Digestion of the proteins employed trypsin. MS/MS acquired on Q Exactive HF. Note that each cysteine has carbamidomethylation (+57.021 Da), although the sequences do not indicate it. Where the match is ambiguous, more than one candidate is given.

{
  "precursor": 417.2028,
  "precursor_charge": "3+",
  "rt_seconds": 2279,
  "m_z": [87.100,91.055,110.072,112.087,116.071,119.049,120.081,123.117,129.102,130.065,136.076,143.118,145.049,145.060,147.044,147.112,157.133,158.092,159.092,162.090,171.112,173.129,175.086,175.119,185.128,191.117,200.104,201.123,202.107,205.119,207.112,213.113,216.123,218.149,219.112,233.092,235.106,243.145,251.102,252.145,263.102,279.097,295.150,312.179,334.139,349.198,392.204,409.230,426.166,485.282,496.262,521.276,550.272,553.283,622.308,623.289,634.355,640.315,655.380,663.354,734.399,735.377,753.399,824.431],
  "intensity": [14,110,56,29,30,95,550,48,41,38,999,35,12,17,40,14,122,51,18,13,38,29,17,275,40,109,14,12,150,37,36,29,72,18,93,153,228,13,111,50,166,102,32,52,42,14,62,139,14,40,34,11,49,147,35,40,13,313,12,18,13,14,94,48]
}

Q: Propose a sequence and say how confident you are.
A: YDFALSGSPHR (99%)

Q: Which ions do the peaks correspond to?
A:
y1 175.119
y2 312.179
y3 409.230
y3²⁺ 205.119
y4 496.262
y5 553.283
y6 640.315
y7 753.399
y8 824.431
b2 279.097
b3 426.166
y1-NH3 158.092
y2-NH3 295.150
y3-NH3 392.204
y6-H2O 622.308
y6-NH3 623.289
a2 251.102
int SG 145.060
int AL-CO 157.133
int LS-CO 173.129
int AL 185.128
int FA-CO 191.117
int LS 201.123
int FA 219.112
int DF-CO 235.106
int DF 263.102
int DFA 334.139
imm. H 110.072
imm. R-NH3 112.087
imm. F 120.081
imm. Y 136.076

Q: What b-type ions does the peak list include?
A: b2 and b3.